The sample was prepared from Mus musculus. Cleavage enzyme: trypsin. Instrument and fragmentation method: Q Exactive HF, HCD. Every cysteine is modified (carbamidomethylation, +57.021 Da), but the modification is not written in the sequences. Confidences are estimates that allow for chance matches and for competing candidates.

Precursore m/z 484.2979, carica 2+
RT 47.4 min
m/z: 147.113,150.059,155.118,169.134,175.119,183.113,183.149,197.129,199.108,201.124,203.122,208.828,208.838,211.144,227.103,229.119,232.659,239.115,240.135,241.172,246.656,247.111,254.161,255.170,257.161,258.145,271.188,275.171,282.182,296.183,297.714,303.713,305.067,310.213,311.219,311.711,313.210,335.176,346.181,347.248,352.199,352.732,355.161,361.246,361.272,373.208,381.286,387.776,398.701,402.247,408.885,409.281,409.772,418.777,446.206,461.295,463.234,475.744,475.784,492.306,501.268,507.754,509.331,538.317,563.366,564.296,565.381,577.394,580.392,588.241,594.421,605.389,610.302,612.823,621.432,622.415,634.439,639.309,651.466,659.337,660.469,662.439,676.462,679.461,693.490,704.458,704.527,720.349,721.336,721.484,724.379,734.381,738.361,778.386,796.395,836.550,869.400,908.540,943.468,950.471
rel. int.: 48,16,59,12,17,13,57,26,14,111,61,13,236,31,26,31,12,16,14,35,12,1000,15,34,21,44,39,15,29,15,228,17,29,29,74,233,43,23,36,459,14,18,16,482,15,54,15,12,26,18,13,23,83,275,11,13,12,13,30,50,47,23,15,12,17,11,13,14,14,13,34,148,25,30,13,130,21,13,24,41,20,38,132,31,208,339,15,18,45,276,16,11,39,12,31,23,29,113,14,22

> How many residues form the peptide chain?
8 residues.

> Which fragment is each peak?
247.111 = y2, 361.246 = b6^2, 704.458 = b6-NH3, 721.484 = b6, 311.711 = b5^2, 693.490 = a6, 605.389 = b5-NH3, 622.415 = b5, 409.772 = b7^2, 492.306 = b4-NH3, 313.210 = b2, 346.181 = y3, 255.170 = b4^2, 594.421 = a5, 475.784 = p-NH3^2, 310.213 = internal PVI, 197.129 = internal PV, 409.281 = internal PVIV, 352.732 = b6-NH3^2, 150.059 = y1, 254.161 = internal RP, 296.183 = b2-NH3, 509.331 = b4, 169.134 = internal PV-CO, 246.656 = b4-NH3^2

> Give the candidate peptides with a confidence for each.
RRPVIVPM
Match probability: 95%

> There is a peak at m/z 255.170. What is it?
m/z 255.170, ion b4^2, the first 4 residues (RRPV), charge 2+.

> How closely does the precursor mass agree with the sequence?
The m/z should be 484.2971 in theory, so the error is +1.6 ppm.